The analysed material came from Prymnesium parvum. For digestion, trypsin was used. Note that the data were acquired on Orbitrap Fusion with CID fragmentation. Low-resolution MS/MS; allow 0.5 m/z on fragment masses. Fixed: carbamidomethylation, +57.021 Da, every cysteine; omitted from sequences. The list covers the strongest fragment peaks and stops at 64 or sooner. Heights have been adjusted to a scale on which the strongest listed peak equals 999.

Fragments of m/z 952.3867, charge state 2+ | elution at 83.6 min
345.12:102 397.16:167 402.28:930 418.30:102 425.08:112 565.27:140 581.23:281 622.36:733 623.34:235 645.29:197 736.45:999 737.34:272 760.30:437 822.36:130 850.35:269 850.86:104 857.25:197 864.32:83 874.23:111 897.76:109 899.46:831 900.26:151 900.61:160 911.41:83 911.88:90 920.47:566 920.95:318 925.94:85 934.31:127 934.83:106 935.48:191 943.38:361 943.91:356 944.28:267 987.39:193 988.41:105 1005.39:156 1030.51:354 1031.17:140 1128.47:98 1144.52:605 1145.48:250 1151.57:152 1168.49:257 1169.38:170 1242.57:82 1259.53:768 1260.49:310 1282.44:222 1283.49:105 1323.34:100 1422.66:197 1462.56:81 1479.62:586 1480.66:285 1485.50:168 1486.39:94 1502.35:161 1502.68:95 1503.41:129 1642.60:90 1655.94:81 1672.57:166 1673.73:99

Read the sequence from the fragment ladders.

The precursor at m/z 952.3867 with charge 2+ has a neutral mass of 1902.759 Da.

y fragments, read from the C-terminus, starting with one water and one proton (19.018):
y? 345.12: +326.10 = tentatively Y + Y
y? 402.28: +57.16 = G
y? 565.27: +162.99 = Y
y? 622.36: +57.09 = G
y? 736.45: +114.09 = N
y? 899.46: +163.01 = Y
y? 1030.51: +131.05 = M
y? 1144.52: +114.01 = N
y? 1259.53: +115.01 = D
y? 1422.66: +163.13 = Y
y? 1479.62: +56.96 = G
y? 1642.60: +162.98 = Y
From the last y ion up to MH+: 261.17 = a mass that would fit C(+57.02) + T, or F + N, or M(+15.99) + N

b series (read from the N-terminus; start 1.007, a proton):
b? 425.08: +424.07 = residues not identified by this step
b? 645.29: +220.21 = a mass that would fit G + Y
b? 760.30: +115.01 = D
b? 874.23: +113.93 = N
b? 1005.39: +131.16 = M
b? 1168.49: +163.10 = Y
b? 1282.44: +113.95 = N
b? 1502.68: +220.24 = a mass that would fit G + Y
b? 1672.57: +169.89 = a mass that would fit A + V, or G + L/I
What is left from the last b ion to MH+ less water: 213.19 = a mass that would fit G + R, or N + V

Given the precursor mass, the b ion at 1672.57 and the y ion at 345.12 break bonds that are 112.92 apart: L/I

These steps get as far as [261.17]YGYDNMYNGYGL[213.19], leaving the gaps open. Mass does not tell L from I, so L stands for either.

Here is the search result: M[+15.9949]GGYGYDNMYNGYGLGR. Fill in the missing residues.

261.17 Da is M[+15.9949]GG, whose residues add up to 261.078.
213.19 Da is GR, whose residues add up to 213.123.
The peptide's calculated mass is 1902.767 Da.

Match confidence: 0.99
Peaks accounted for:
| m/z | ion |
|---|---|
| 736.45 | y7 |
| 402.28 | y4 |
| 899.46 | y8 |
| 1259.53 | y11 |
| 622.36 | y6 |
| 1144.52 | y10 |
| 1479.62 | y13 |
| 760.30 | b7 |
| 943.38 | p-H2O^2 |
| 1030.51 | y9 |
| 1260.49 | y11 M+1 |
| 1480.66 | y13 M+1 |
| 737.34 | y7 M+1 |
| 850.35 | y15^2 |
| 1168.49 | b10 |
| 1145.48 | y10 M+1 |
| 623.34 | y6 M+1 |
| 1282.44 | b11 |
| 857.25 | b8-NH3 |
| 645.29 | b6 |
| 1422.66 | y12 |
| 987.39 | b9-H2O |
| 1169.38 | b10 M+1 |
| 1485.50 | b13-NH3 |
| 397.16 | a4 |
| 1672.57 | b15 |
| 1005.39 | b9 |
| 565.27 | y5 |
| 425.08 | b4 |
| 874.23 | b8 |
| 1283.49 | b11 M+1 |
| 988.41 | b9-H2O M+1 |
| 345.12 | y3 |
| 1673.73 | b15 M+1 |
| 1502.68 | b13 |
| 1486.39 | b13-NH3 M+1 |
| 1642.60 | y14 |
| 1242.57 | y11-NH3 |